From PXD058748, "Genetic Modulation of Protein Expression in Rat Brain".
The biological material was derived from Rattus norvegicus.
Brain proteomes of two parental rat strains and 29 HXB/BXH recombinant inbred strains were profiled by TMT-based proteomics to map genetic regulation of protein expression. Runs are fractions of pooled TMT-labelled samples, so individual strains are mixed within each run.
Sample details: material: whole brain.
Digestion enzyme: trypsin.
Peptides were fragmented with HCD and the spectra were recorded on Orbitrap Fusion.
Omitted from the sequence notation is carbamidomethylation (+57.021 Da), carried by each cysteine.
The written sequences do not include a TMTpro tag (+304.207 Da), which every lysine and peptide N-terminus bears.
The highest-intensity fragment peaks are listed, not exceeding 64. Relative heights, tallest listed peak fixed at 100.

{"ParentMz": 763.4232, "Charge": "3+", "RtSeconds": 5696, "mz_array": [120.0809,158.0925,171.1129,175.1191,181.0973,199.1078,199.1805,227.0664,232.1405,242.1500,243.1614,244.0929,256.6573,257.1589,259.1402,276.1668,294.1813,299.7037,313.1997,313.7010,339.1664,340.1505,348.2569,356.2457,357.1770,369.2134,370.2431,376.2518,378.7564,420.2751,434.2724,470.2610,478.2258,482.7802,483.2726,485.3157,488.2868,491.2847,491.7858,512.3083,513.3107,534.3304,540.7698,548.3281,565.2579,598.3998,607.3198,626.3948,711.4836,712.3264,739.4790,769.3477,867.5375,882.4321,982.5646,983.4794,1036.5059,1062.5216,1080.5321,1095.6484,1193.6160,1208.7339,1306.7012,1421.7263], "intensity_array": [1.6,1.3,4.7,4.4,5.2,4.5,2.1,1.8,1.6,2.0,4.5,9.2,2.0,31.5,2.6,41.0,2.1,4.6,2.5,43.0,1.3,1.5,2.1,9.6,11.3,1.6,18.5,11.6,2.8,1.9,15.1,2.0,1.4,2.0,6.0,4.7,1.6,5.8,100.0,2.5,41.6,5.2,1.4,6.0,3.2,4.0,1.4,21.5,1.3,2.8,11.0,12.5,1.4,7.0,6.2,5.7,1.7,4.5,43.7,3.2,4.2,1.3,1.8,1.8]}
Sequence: AHLIQDLLPTLGFSSDTR (prob. 0.99)
Theoretical neutral mass: 2287.2497 Da
Precursor mass error: -0.8 ppm
Share of listed intensity explained: 90%
Protein match: F-box only protein 7 (Fbxo7, Q68FS3)
Precursor neutral mass: 2287.248 Da
Peak assignments: 175.12 [y1], 276.17 [y2], 478.23 [y4], 565.26 [y5], 712.33 [y6], 769.35 [y7], 882.43 [y8], 983.48 [y9], 1080.53 [y10], 540.77 [y10 2+], 1193.62 [y11], 1306.70 [y12], 1421.73 [y13], 376.25 [b1], 513.31 [b2], 257.16 [b2 2+], 626.39 [b3], 313.70 [b3 2+], 739.48 [b4], 370.24 [b4 2+], 867.54 [b5], 434.27 [b5 2+], 982.56 [b6], 491.79 [b6 2+], 1095.65 [b7], 548.33 [b7 2+], 1208.73 [b8], 158.09 [y1-NH3], 259.14 [y2-NH3], 1062.52 [y10-H2O], 482.78 [b6-H2O 2+], 483.27 [b6-NH3 2+], 348.26 [a1], 485.32 [a2], 598.40 [a3], 711.48 [a4], 171.11 [int LG], 181.10 [int PT-H2O], 199.11 [int PT], 242.15 [int IQ], 244.09 [int QD], 357.18 [int IQD], 369.21 [int PTLG], 470.26 [int LIQD], 120.08 [Imm-F]